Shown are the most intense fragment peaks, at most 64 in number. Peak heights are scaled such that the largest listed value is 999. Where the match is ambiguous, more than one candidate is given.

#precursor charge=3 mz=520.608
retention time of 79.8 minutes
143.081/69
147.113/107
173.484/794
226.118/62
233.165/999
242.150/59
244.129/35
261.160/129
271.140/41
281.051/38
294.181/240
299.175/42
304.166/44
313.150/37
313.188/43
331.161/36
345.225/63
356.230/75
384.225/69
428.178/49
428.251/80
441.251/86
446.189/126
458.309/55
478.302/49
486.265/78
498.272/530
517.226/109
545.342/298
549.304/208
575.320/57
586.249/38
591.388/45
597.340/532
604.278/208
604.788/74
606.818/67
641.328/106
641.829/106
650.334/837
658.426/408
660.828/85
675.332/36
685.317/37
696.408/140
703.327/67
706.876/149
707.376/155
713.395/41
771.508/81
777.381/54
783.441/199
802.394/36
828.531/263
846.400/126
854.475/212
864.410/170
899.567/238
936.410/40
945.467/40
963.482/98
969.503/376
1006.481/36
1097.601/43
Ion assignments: 147.11: y1+, 233.17: a2+, 244.13: internal DK, 261.16: b2+, 294.18: y2+, 299.18: y5++, 304.17: internal VGF, 313.15: internal SDK-H2O, 331.16: internal SDK, 441.25: y3+, 446.19: internal SDKD, 498.27: y4+, 549.30: y10++, 597.34: y5+, 606.82: y11++, 641.33: y12-H2O++, 641.83: y12-H2O++ iso1, 650.33: y12++, 696.41: y6+, 706.88: y13++, 707.38: y13++ iso1, 777.38: b7+, 783.44: y7+, 846.40: b8-H2O+, 854.48: y8+, 864.41: b8+, 945.47: b9-H2O+, 963.48: b9+, 969.50: y9+, 1097.60: y10+
Ranking:
1. FISDKDASVVGFFK - almost certain
PTMs: none
Theoretical neutral mass: 1558.8031 Da
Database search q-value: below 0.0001
Order not fixed by the main ion series: none
Probably mixed in: RIESLNEEIAFLK, charge 3, m/z 521.29; its peaks: 478.30: y4+, 486.27: b4+, 591.39: y5+, 713.40: b6+

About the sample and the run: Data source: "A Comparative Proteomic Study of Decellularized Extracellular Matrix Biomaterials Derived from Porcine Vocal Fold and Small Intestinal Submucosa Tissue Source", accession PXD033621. The origin of the sample is Sus scrofa. Experimental condition: material: vocal fold; treatment: native (not decellularized). The digest was prepared with trypsin. The mass spectrometer used for acquisition was Orbitrap Fusion.